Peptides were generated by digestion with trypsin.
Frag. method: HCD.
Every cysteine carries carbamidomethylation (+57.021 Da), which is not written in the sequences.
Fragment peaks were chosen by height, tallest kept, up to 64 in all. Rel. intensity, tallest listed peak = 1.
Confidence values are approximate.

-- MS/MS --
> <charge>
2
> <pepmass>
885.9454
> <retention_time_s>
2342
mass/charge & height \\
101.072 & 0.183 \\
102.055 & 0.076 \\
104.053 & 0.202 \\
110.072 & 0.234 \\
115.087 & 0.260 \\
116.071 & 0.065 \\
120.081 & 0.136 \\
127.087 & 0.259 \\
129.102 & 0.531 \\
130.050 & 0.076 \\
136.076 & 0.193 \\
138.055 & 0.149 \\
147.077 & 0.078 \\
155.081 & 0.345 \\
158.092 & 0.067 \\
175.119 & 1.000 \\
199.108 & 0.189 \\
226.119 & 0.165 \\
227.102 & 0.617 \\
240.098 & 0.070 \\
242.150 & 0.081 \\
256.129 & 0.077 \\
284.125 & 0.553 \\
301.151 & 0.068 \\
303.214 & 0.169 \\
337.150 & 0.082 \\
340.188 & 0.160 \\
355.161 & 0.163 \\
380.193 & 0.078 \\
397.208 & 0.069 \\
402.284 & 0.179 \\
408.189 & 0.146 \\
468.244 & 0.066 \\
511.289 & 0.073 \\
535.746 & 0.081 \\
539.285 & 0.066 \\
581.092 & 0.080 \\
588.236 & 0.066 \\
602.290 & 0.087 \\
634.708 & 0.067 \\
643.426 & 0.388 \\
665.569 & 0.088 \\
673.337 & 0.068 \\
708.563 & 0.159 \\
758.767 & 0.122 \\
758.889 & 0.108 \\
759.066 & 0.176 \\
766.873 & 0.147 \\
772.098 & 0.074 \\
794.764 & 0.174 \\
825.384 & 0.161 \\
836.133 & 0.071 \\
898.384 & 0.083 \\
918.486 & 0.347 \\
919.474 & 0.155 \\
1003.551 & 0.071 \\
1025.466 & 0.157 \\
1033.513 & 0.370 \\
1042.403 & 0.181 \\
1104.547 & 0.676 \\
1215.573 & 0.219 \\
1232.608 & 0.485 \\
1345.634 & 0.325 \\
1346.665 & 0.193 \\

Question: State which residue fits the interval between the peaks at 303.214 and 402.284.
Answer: The distance between the peaks is 99.070, which fits the residue mass of valine (V), 99.068.

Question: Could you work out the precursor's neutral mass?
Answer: 1769.876 Da, which is the difference m/z − 1.00728 multiplied by 2.

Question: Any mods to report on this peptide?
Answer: None.

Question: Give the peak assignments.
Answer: 101.072 = imm(Q); 102.055 = imm(E); 115.087 = a2; 158.092 = y1-NH3; 175.119 = y1; 226.119 = int(AGP); 284.125 = int(GPE); 303.214 = y2; 340.188 = int(PEL); 355.161 = int(AGPE); 397.208 = int(GPEL); 402.284 = y3; 408.189 = b5-H2O; 468.244 = int(PELQ); 511.289 = a6; 539.285 = b6; 643.426 = y5; 918.486 = y7; 1033.513 = y8; 1104.547 = y9; 1215.573 = y10-NH3; 1232.608 = y10

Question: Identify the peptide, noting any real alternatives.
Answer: AAGPELQADCDQIVKR
Confidence in the match: confident

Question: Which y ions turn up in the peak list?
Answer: y1, y2, y3, y5, y7, y8, y9 and y10.